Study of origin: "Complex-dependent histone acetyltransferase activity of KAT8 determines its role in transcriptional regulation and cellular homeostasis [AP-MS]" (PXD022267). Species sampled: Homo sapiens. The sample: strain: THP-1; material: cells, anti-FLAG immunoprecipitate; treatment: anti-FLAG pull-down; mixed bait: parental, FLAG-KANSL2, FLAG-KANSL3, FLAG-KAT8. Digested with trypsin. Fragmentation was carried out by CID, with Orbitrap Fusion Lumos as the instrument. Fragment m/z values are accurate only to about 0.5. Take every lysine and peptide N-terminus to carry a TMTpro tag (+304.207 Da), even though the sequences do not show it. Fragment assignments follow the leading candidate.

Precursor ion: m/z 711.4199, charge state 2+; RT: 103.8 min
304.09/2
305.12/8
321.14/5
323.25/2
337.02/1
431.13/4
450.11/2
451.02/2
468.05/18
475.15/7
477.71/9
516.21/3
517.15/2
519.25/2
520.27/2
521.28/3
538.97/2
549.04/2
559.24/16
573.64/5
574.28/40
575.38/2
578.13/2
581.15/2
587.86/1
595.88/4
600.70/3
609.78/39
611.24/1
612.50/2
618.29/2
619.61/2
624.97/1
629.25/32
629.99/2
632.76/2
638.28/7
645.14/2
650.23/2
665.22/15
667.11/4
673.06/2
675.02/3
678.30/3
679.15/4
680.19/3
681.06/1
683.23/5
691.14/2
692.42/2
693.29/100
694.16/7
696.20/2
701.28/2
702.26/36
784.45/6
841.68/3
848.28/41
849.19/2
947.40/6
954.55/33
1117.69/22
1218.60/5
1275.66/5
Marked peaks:
- y(3)+, 305.12
- y(4)-H2O+, 450.11
- y(4)-NH3+, 451.02
- y(4)+, 468.05
- b(2)+, 475.15
- b(3)+, 574.28
- b(3)+ M+1, 575.38
- y(5)+, 581.15
- y(6)+, 638.28
- prec-H2O++, 702.26
- b(5)+, 784.45
- y(8)+, 848.28
- y(8)+ M+1, 849.19
- y(9)+, 947.40
- b(7)+, 954.55
- b(8)+, 1117.69
- b(9)+, 1218.60
- b(10)+, 1275.66
Sequences that fit:
  AVVPLGLYTGQ [very high, 99%]
PTMs: only the fixed ones | Elemental formula: C60[13C]7H109N13[15N]2O18 | Matched intensity: 44% | Cleavages seen: 8 of 10 | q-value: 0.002 | Protein: Translocator protein (TSPO, P30536) | Protein's organism: Homo sapiens | Residues whose order the peaks leave open: A1-V2, P4-L5